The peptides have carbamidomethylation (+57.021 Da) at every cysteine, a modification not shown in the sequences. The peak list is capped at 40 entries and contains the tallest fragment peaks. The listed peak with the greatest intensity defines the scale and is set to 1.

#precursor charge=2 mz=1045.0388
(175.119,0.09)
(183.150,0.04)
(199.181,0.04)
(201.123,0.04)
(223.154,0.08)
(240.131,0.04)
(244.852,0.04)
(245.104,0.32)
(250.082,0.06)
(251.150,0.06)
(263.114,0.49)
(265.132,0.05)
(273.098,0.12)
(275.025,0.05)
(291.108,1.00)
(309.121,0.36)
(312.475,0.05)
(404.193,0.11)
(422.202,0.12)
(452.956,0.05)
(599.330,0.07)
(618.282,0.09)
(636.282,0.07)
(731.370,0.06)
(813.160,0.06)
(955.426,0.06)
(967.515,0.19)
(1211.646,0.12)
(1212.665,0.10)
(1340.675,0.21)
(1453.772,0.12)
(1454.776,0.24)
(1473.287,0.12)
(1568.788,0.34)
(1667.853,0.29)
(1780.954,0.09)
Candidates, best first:
* [Acetyl]-EHIVDLEMLTVSSIGTFR - strong
Chemical formula: C92H149N23O30S
Mass error: +3.3 ppm
Matched intensity: 62%
Species: Homo sapiens
Peak annotations: y1 (175.119), internal TV (201.123), internal HI-CO (223.154), internal HI (251.150), b2-H2O (291.108), b2 (309.121), b3-H2O (404.193), b3 (422.202), b5-H2O (618.282), b6-H2O (731.370), y9 (967.515), y11 (1211.646), y12 (1340.675), y13 (1453.772), y14 (1568.788), y15 (1667.853), y16 (1780.954)

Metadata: The origin of the sample is Homo sapiens. The study profiles the proteome of extracellular vesicles (exosomes) released by four Merkel cell carcinoma cell lines, to find vesicle proteins shared across lines and linked to motility, metastasis and tumour progression. Vesicles from each cell line were analysed in a single initial run and in two further triplicate series. The protease used was trypsin. MS2 fragmentation method: HCD.